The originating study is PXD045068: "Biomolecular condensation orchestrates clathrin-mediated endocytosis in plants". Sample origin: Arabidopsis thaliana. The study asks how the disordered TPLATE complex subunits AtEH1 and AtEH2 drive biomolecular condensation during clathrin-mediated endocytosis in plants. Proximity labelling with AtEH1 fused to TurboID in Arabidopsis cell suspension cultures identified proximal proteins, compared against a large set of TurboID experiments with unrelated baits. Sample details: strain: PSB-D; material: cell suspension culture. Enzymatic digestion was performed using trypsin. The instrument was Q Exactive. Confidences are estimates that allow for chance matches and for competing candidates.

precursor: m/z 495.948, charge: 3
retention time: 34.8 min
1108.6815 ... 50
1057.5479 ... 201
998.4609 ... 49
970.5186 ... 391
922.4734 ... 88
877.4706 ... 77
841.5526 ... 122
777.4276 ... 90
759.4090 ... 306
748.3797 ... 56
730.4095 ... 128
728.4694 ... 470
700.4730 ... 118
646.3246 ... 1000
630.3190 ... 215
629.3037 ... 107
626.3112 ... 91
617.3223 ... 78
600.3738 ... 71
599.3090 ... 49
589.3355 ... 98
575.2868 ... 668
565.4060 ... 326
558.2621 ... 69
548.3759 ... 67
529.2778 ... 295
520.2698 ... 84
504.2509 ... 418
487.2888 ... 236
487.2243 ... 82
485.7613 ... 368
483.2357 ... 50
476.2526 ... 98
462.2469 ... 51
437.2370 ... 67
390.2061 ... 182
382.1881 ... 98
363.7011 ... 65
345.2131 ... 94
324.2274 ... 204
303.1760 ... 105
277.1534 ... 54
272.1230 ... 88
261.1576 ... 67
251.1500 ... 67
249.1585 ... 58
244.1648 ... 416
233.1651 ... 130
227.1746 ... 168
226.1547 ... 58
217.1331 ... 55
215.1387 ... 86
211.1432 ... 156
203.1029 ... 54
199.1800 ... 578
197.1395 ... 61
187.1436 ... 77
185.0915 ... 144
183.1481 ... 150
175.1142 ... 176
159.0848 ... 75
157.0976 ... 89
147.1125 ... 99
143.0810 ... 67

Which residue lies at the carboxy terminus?
Lysine, symbol K.

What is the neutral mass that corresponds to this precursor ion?
1484.822 Da, i.e. (m/z − 1.00728) × 3.

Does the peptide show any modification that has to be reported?
No, none to report.

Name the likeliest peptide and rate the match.
LLTTSPFHIMTPK [90%]

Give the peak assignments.
147.1125 y1
199.1800 a2
226.1547 y2-H2O
227.1746 b2
244.1648 y2
345.2131 y3
363.7011 y6^2
382.1881 internal-PFH
437.2370 y7^2
476.2526 y4
483.2357 internal-HIMT
485.7613 y8^2
520.2698 y9-H2O^2
529.2778 y9^2
589.3355 y5
626.3112 internal-PFHIM
630.3190 y11^2
970.5186 y8
1057.5479 y9

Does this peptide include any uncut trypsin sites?
No.